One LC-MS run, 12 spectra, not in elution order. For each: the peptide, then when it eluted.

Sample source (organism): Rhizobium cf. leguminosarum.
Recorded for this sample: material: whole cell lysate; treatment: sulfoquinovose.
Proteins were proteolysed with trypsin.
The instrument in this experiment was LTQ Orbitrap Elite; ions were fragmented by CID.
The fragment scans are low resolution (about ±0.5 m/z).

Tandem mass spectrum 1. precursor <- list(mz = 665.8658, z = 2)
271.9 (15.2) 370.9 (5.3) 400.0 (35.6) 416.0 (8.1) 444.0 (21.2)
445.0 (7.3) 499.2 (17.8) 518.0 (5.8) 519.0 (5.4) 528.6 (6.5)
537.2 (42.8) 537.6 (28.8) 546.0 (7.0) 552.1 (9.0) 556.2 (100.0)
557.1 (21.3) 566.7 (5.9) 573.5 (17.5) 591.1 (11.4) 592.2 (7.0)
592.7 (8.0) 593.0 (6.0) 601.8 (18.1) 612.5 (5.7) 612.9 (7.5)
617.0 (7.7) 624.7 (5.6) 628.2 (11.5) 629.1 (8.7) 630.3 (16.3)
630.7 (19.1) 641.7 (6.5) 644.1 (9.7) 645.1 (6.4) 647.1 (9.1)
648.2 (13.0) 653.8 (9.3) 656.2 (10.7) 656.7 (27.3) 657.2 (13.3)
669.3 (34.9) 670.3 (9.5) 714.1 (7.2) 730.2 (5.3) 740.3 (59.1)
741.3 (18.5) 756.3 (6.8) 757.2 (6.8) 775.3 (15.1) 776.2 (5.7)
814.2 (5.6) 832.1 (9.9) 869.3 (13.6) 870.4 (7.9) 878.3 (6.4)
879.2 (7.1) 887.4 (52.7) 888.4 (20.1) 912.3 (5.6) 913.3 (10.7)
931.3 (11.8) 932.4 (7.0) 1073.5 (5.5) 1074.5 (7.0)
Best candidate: AGEWFALGVKPR (99%)
Labelled peaks: 271.9 y2; 400.0 y3; 416.0 a4; 444.0 b4; 445.0 b4 iso1; 499.2 y4; 537.2 y9^2; 556.2 y5; 557.1 y5 iso1; 591.1 b5; 601.8 y10^2; 630.3 y11^2; 644.1 b6-H2O; 656.7 parent-H2O^2; 669.3 y6; 670.3 y6 iso1; 740.3 y7; 741.3 y7 iso1; 775.3 b7; 776.2 b7 iso1; 814.2 b8-H2O; 832.1 b8; 869.3 y8-H2O; 887.4 y8; 888.4 y8 iso1; 913.3 b9-H2O; 931.3 b9; 932.4 b9 iso1; 1073.5 y9
tR = 56.9 min

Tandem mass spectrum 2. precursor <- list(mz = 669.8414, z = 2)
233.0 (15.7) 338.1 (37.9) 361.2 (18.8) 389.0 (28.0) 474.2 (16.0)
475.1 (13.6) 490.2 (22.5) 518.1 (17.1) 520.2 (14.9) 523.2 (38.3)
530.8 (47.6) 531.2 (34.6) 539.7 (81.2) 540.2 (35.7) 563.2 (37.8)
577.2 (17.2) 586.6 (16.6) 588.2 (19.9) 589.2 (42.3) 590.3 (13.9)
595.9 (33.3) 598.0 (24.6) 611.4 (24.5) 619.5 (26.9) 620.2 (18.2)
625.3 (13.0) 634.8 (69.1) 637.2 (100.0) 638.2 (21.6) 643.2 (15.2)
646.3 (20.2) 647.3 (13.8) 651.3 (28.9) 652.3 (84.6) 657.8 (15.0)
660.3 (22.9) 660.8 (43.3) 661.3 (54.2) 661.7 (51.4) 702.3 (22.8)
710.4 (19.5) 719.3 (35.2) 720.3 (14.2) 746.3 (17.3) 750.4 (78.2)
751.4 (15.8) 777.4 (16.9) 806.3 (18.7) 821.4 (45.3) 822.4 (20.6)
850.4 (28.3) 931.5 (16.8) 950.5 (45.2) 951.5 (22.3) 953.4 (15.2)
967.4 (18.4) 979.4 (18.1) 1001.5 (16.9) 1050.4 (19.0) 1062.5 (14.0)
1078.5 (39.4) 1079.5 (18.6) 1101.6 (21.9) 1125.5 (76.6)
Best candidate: FIQEALNNAYR (99%)
Labelled peaks: 338.1 y2; 361.2 a3; 490.2 a4; 518.1 b4; 523.2 y4; 539.7 y9^2; 589.2 b5; 590.3 b5 iso1; 620.2 y5-NH3; 637.2 y5; 638.2 y5 iso1; 660.8 parent-H2O^2; 702.3 b6; 750.4 y6; 751.4 y6 iso1; 821.4 y7; 822.4 y7 iso1; 950.5 y8; 951.5 y8 iso1; 1001.5 b9; 1078.5 y9; 1079.5 y9 iso1
tR = 50.9 min

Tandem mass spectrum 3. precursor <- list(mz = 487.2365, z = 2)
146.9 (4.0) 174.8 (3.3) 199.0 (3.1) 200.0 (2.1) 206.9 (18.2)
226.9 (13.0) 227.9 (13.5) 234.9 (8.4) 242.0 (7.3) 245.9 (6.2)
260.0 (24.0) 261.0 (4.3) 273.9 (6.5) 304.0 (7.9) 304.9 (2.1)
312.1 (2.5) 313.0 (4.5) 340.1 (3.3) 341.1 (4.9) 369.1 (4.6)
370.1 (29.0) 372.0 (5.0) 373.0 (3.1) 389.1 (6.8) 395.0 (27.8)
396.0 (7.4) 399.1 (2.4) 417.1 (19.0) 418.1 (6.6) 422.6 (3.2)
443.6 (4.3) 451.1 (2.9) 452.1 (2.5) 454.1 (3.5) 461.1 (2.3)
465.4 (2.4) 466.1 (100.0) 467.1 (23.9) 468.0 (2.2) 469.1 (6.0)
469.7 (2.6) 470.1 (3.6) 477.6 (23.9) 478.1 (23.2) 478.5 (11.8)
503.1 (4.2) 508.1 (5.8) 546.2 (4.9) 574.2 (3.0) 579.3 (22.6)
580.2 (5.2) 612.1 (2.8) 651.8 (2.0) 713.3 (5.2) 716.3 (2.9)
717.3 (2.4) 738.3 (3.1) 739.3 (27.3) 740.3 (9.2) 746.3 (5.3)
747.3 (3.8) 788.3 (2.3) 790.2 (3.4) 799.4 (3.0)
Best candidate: SFC[Carbamidomethyl]IPGHR (99%)
Labelled peaks: 206.9 a2; 234.9 b2; 312.1 y2; 369.1 y3; 370.1 y6^2; 395.0 b3; 396.0 b3 iso1; 466.1 y4; 467.1 y4 iso1; 478.1 parent-H2O^2; 508.1 b4; 579.3 y5; 580.2 y5 iso1; 739.3 y6; 740.3 y6 iso1; 799.4 b7
tR = 27.3 min

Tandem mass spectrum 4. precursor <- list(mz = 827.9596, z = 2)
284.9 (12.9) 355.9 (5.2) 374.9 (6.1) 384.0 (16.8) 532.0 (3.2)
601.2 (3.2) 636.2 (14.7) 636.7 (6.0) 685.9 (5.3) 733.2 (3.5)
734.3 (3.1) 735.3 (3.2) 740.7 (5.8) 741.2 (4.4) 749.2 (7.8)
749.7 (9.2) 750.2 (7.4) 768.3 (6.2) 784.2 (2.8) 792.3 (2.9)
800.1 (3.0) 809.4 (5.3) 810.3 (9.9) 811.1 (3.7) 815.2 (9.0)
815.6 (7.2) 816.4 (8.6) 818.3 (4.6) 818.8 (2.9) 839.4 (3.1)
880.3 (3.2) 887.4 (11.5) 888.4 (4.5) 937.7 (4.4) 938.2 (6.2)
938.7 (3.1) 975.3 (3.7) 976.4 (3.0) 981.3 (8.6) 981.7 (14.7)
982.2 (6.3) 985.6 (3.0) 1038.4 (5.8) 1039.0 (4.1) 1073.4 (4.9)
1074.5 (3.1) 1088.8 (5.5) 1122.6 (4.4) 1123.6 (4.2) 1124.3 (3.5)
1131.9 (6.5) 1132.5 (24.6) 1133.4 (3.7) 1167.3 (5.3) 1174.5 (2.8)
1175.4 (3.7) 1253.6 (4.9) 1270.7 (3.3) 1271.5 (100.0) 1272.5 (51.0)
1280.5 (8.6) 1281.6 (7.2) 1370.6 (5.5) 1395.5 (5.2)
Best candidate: GVQVPTWASQLIDLK (99%)
Labelled peaks: 284.9 b3; 374.9 y3; 384.0 b4; 601.2 y5; 636.2 y11^2; 685.9 y12^2; 749.7 y13^2; 768.3 b7; 839.4 b8; 887.4 y8; 888.4 y8 iso1; 1073.4 y9; 1074.5 y9 iso1; 1167.3 b11; 1174.5 y10; 1253.6 y11-H2O; 1271.5 y11; 1272.5 y11 iso1; 1280.5 b12; 1281.6 b12 iso1; 1370.6 y12; 1395.5 b13
tR = 100.7 min

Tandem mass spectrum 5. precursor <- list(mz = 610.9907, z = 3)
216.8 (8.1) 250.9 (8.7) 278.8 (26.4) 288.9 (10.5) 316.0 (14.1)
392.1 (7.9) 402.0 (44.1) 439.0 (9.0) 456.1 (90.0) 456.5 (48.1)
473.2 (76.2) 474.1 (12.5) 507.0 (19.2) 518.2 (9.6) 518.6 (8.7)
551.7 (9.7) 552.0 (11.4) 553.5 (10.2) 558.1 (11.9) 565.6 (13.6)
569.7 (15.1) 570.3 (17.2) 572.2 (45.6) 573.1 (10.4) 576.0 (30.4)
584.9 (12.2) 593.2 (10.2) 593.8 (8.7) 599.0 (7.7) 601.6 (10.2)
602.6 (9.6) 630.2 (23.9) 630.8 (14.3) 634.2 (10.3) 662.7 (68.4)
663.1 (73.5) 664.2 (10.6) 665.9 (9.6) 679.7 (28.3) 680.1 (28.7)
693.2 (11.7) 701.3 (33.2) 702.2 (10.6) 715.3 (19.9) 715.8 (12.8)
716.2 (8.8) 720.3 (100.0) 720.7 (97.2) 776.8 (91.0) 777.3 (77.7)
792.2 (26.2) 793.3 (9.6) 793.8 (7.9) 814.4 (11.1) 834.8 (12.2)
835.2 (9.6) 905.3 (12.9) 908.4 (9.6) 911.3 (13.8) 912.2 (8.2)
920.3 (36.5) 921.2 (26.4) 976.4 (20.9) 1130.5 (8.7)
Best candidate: YDIDGEKVPLEVALNR (99%)
Labelled peaks: 250.9 a2; 278.8 b2; 288.9 y2; 392.1 b3; 402.0 y3; 456.1 y8^2; 473.2 y4; 474.1 y4 iso1; 507.0 b4; 565.6 b10^2; 569.7 y10^2; 572.2 y5; 573.1 y5 iso1; 630.2 b11^2; 634.2 y11^2; 663.1 y12^2; 679.7 b12^2; 693.2 b6; 701.3 y6; 702.2 y6 iso1; 715.3 b13^2; 720.3 y13^2; 776.8 y14^2; 814.4 y7; 834.8 y15^2; 911.3 y8; 912.2 y8 iso1; 920.3 b8; 921.2 b8 iso1; 1130.5 b10
tR = 71.1 min

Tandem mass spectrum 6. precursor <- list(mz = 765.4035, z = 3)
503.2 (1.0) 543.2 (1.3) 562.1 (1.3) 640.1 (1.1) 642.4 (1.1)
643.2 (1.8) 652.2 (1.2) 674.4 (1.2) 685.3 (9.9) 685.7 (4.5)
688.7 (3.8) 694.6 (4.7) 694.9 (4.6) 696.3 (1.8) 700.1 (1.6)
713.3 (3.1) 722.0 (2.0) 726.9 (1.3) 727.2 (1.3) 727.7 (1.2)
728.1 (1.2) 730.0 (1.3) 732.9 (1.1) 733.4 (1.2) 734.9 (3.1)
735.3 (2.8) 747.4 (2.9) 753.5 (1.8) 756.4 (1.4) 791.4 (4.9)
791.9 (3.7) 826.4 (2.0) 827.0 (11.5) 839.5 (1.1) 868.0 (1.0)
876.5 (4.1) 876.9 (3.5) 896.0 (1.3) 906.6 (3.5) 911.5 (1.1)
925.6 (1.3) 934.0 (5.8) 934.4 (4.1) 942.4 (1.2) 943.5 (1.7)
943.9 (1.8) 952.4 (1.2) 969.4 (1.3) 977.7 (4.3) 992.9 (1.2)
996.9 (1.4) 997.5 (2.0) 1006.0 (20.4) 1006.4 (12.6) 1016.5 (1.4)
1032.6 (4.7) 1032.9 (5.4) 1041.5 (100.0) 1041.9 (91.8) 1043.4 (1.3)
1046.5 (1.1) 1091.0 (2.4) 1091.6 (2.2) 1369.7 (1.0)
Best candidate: LVAGSDVAIVGIDDSHSALIADR (99%)
Labelled peaks: 685.3 y13^2 or a8; 694.9 y21^3; 713.3 b8; 734.9 y14^2; 791.4 y15^2; 826.4 b9; 827.0 y16^2; 876.5 y17^2; 934.0 y18^2; 977.7 y19^2; 1006.0 y20^2; 1032.6 y21-H2O^2; 1041.5 y21^2; 1091.0 y22^2
tR = 75.3 min

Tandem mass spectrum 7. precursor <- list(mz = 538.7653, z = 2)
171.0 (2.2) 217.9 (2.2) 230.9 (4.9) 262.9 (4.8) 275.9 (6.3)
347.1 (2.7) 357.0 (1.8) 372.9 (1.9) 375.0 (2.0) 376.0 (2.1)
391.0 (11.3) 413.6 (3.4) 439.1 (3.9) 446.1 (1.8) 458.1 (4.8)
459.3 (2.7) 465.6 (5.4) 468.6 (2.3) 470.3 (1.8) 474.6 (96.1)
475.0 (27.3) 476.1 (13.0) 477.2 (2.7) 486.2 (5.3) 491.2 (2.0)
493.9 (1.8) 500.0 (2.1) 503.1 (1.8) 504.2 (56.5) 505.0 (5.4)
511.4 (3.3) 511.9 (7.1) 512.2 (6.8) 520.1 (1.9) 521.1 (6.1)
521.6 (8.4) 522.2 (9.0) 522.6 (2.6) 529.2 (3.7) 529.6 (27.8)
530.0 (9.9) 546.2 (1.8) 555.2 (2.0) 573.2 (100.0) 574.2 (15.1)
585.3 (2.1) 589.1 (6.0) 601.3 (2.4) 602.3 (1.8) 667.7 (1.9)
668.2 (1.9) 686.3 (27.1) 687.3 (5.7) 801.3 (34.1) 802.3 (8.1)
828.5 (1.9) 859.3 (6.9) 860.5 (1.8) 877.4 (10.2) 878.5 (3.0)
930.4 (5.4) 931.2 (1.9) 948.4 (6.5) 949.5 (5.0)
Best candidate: GAFDLPEEAK (99%)
Labelled peaks: 275.9 b3; 347.1 y3; 391.0 b4; 458.1 y4-H2O; 474.6 y8^2; 486.2 b5-H2O; 504.2 b5; 505.0 b5 iso1; 529.6 parent-H2O^2; 555.2 y5-H2O; 573.2 y5; 574.2 y5 iso1; 601.3 b6; 686.3 y6; 687.3 y6 iso1; 801.3 y7; 802.3 y7 iso1; 859.3 b8; 860.5 b8 iso1; 948.4 y8; 949.5 y8 iso1
tR = 47.9 min

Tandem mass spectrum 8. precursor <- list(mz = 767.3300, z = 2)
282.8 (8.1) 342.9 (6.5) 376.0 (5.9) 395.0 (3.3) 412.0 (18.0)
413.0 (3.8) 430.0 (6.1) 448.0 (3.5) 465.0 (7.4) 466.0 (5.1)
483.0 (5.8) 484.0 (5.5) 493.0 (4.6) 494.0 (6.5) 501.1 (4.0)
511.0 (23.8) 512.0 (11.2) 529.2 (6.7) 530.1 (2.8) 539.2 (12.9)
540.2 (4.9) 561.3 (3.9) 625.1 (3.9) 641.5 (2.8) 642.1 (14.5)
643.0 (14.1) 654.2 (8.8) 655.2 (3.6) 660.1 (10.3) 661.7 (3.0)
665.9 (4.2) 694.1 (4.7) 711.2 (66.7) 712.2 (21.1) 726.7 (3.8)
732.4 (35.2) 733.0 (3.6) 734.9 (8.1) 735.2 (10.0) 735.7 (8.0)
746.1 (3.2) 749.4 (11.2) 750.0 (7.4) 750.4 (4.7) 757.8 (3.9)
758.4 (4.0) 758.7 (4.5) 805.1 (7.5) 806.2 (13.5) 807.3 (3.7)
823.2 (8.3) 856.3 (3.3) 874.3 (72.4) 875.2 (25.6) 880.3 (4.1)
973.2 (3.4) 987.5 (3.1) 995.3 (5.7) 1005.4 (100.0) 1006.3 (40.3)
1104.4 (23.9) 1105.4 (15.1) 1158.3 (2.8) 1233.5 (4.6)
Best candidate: EGNEVMYGDYGTAK (99%)
Labelled peaks: 376.0 y4; 412.0 b4-H2O; 430.0 b4; 501.1 a5; 511.0 b5-H2O; 529.2 b5; 530.1 b5 iso1; 539.2 y5; 540.2 y5 iso1; 642.1 b6-H2O; 654.2 y6; 655.2 y6 iso1; 660.1 b6; 711.2 y7; 712.2 y7 iso1; 758.4 parent-H2O^2; 805.1 b7-H2O; 806.2 b7-NH3; 807.3 b7-NH3 iso1; 823.2 b7; 856.3 y8-H2O; 874.3 y8; 875.2 y8 iso1; 880.3 b8; 995.3 b9; 1005.4 y9; 1006.3 y9 iso1; 1104.4 y10; 1105.4 y10 iso1; 1158.3 b10; 1233.5 y11
tR = 36.3 min

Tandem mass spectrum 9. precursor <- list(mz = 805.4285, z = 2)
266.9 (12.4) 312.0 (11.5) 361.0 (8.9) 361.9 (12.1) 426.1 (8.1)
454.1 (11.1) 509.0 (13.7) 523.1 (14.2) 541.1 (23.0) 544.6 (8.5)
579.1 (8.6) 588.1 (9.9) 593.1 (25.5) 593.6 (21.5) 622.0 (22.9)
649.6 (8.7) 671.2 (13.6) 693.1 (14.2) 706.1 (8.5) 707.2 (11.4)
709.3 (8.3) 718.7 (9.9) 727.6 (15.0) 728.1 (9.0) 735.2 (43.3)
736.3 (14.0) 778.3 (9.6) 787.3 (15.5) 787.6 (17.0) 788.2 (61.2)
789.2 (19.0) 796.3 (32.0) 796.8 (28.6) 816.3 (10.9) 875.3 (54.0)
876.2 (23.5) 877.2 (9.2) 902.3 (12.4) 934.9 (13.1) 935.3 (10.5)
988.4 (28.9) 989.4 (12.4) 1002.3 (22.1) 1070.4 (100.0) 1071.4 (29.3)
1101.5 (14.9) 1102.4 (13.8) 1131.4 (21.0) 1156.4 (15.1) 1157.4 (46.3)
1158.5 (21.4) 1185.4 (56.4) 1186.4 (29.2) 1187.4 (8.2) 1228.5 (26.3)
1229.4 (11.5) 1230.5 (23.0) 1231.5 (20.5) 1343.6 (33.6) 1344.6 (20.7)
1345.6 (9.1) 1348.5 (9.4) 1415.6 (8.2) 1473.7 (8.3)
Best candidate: HEIELIASENIVSR (99%)
Labelled peaks: 266.9 b2; 361.0 y3; 509.0 b4; 588.1 y5; 622.0 b5; 707.2 a6; 735.2 b6; 736.3 b6 iso1; 778.3 a7; 788.2 b7-H2O; 789.2 b7-H2O iso1; 796.3 parent-H2O^2; 875.3 y8; 876.2 y8 iso1; 988.4 y9; 989.4 y9 iso1; 1101.5 y10; 1230.5 y11; 1343.6 y12; 1344.6 y12 iso1; 1348.5 b12
tR = 56.6 min

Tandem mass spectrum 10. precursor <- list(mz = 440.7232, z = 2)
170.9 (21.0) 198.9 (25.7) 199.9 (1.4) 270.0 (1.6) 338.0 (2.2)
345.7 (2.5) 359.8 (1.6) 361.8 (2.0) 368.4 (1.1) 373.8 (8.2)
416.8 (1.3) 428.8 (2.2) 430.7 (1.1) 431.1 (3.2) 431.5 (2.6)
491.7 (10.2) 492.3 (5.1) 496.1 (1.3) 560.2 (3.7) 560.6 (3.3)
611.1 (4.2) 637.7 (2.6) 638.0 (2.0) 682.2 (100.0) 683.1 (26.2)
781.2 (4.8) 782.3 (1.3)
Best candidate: VVADYADK (99%)
Labelled peaks: 170.9 a2; 198.9 b2; 270.0 b3; 431.5 parent-H2O^2; 611.1 y5; 682.2 y6; 683.1 y6 iso1; 781.2 y7; 782.3 y7 iso1
tR = 20.7 min

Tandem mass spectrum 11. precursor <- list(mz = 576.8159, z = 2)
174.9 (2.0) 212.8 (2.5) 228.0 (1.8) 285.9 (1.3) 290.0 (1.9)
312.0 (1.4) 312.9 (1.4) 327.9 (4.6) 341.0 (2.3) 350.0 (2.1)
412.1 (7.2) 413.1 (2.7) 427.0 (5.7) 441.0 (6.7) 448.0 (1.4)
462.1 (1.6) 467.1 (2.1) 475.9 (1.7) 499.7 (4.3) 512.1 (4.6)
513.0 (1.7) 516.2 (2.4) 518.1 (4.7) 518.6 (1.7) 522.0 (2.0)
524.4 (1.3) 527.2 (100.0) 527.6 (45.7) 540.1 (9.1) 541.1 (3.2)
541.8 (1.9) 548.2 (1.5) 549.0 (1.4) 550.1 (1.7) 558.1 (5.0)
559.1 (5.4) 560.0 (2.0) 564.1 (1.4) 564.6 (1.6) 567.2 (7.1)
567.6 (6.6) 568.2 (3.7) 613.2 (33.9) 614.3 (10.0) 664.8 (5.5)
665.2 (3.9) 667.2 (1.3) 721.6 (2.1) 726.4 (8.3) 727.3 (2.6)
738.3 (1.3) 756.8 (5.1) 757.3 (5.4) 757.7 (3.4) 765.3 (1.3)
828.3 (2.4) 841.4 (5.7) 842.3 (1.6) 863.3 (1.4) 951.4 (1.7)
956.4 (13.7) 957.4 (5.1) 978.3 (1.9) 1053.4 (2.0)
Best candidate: VPDDLPLIDR (99%)
Labelled peaks: 174.9 y1; 427.0 b4; 512.1 a5; 516.2 y4; 527.2 y9^2; 540.1 b5; 541.1 b5 iso1; 567.6 parent-H2O^2; 613.2 y5; 614.3 y5 iso1; 726.4 y6; 727.3 y6 iso1; 841.4 y7; 842.3 y7 iso1; 863.3 b8; 956.4 y8; 957.4 y8 iso1; 1053.4 y9
tR = 64.1 min

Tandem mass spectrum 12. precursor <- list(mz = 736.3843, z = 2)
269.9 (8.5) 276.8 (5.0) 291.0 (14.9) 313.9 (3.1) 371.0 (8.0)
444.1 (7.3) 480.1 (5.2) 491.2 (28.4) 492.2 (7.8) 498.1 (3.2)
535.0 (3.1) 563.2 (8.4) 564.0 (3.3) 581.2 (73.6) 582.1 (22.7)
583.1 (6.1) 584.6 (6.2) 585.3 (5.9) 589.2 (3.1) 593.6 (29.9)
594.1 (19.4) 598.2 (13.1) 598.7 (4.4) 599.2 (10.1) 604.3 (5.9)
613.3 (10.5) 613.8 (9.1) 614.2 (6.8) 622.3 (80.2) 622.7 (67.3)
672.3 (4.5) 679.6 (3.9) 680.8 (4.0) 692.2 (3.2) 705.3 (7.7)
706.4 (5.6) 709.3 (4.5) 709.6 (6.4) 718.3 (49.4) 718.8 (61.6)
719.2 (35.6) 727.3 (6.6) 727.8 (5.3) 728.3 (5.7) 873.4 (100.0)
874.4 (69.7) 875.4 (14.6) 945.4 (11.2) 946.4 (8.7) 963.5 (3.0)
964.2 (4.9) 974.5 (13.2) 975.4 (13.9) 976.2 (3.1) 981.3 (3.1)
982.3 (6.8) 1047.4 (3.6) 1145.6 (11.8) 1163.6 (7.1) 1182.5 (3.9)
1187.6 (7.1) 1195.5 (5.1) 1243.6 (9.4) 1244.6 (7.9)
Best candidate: EVGPDTPATITVSGK (99%)
Labelled peaks: 291.0 y3; 480.1 b5-H2O; 491.2 y5; 492.2 y5 iso1; 498.1 b5; 581.2 b6-H2O; 582.1 b6-H2O iso1; 593.6 y12^2; 599.2 b6; 604.3 y6; 613.3 y13-H2O^2; 622.3 y13^2; 705.3 y7; 727.3 parent-H2O^2; 873.4 y9; 874.4 y9 iso1; 963.5 b10-H2O; 974.5 y10; 981.3 b10; 1163.6 b12-H2O; 1243.6 y13; 1244.6 y13 iso1
tR = 42.9 min